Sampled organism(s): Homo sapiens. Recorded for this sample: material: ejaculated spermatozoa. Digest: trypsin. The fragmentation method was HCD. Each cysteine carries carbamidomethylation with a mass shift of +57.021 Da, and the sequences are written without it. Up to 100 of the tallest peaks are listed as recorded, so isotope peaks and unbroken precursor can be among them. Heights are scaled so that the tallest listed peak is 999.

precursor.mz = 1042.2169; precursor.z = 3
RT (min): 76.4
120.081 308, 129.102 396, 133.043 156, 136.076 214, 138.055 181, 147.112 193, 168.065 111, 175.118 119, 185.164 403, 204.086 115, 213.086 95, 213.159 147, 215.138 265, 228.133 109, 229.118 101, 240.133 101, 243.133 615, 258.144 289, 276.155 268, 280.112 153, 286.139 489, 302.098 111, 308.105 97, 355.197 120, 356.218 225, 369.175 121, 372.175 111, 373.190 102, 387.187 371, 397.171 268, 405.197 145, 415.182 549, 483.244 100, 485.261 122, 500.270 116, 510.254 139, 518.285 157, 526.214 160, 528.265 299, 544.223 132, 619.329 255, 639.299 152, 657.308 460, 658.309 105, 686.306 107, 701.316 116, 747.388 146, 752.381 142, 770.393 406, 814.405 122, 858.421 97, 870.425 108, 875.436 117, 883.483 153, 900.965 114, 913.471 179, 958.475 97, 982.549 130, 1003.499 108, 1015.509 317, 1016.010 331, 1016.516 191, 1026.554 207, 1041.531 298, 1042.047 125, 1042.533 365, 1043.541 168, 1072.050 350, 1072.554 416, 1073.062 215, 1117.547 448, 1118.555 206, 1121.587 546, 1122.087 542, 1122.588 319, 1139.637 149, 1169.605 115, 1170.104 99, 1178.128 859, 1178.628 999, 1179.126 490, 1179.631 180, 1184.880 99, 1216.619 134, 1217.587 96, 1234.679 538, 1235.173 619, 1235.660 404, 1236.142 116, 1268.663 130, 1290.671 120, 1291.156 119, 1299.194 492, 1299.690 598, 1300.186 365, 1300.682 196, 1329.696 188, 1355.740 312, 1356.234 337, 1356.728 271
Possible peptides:
1. GDLELEIIVLNDRVTDLVNQQQTLEEK: 99%
PTMs: none
Formula: C134H226N36O49
Calculated monoisotopic mass: 3123.6299 Da
Precursor mass error: -0.3 ppm
Cleavages seen: 21 of 26
Protein's organism: Homo sapiens
Precursor neutral mass: 3123.629 Da
What each peak is:
mz,ion
129.10,y1-H2O
147.11,y1
185.16,int(IV-CO)
213.16,int(IV)
215.14,int(TL)
228.13,int(LN)
229.12,int(DL)
243.13,int(LE)
258.14,a3
276.16,y2
286.14,b3
356.22,int(LEL)
372.18,int(ELE)
387.19,y3-H2O
397.17,b4-H2O
405.20,y3
415.18,b4
485.26,int(LELE)
500.27,y4-H2O
510.25,b5-H2O
518.29,y4
528.27,b5
619.33,y5
639.30,b6-H2O
657.31,b6
658.31,b6 13C
747.39,y6
752.38,b7-H2O
770.39,b7
814.41,y14-NH3^2
858.42,y7-NH3
875.44,y7
883.48,b8
900.97,y15^2
958.48,y16^2
982.55,b9
1003.50,y8
1015.51,y17^2
1016.01,y17^2 13C
1016.52,y17^2 13C2
1072.05,y18^2
1072.55,y18^2 13C
1073.06,y18^2 13C2
1117.55,y9
1118.56,y9 13C
1121.59,y19^2
1122.09,y19^2 13C
1122.59,y19^2 13C2
1169.61,y20-NH3^2
1170.10,y20-NH3^2 13C
1178.13,y20^2
1178.63,y20^2 13C
1179.13,y20^2 13C2
1179.63,y20^2 13C3
1216.62,y10
1234.68,y21^2
1235.17,y21^2 13C
1299.19,y22^2
1299.69,y22^2 13C
1300.19,y22^2 13C2
1300.68,y22^2 13C3
1329.70,y11
1355.74,y23^2
1356.23,y23^2 13C
1356.73,y23^2 13C2